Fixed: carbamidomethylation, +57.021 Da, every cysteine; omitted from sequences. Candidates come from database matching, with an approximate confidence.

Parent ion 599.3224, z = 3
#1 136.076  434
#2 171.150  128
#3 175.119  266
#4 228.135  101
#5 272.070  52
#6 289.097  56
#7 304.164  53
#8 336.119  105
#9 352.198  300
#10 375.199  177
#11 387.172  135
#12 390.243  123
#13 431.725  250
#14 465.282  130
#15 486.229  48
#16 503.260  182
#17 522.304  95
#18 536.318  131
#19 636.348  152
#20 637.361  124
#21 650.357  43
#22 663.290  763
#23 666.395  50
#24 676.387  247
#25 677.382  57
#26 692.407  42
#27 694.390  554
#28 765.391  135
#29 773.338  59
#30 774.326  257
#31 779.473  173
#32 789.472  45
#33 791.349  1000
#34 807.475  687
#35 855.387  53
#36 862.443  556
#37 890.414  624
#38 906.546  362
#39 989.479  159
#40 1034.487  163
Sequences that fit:
  ITHIATGIVVQCQAER: confident
Mods: only the fixed ones
Chemical formula: C76H130N24O24S
Monoisotopic mass: 1794.9411 Da
Precursor mass error: +2.4 ppm
Cleavages seen: 13 of 15
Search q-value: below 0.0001
Source protein: Peptide chain release factor 2 (prfB, Q57DJ3)
Residues: 207-222
Species: Brucella abortus
Observed mass: 1794.945 Da
Order taken from the database: I1-H3
Annotated peaks: 175.119 -> y1 +R, 304.164 -> y2 +E, 375.199 -> y3 +A, 503.260 -> y4 +Q, 663.290 -> y5 +C, 791.349 -> y6 +Q, 890.414 -> y7 +V, 989.479 -> y8 +V, 352.198 -> b3 +ITH, 465.282 -> b4 +I, 536.318 -> b5 +A, 637.361 -> b6 +T, 694.390 -> b7 +G, 807.475 -> b8 +I, 906.546 -> b9 +V, 486.229 -> y4-17, 773.338 -> y6-18, 774.326 -> y6-17, 387.172 -> y6-18^2+, 676.387 -> b7-18, 789.472 -> b8-18, 666.395 -> a7, 228.135 -> VQ internal, 289.097 -> QC internal
Probable second peptide in the scan: YGDPENYALR (2+), giving 336.119 -> b3, 522.304 -> y4, 636.348 -> y5, 765.391 -> y6, 862.443 -> y7, 1034.487 -> y9

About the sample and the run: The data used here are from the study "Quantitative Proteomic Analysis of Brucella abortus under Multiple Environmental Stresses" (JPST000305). Material from Brucella abortus was analysed. Experimental condition: strain: 104-M; material: cells. Digest: trypsin. Instrument for these spectra: Q Exactive.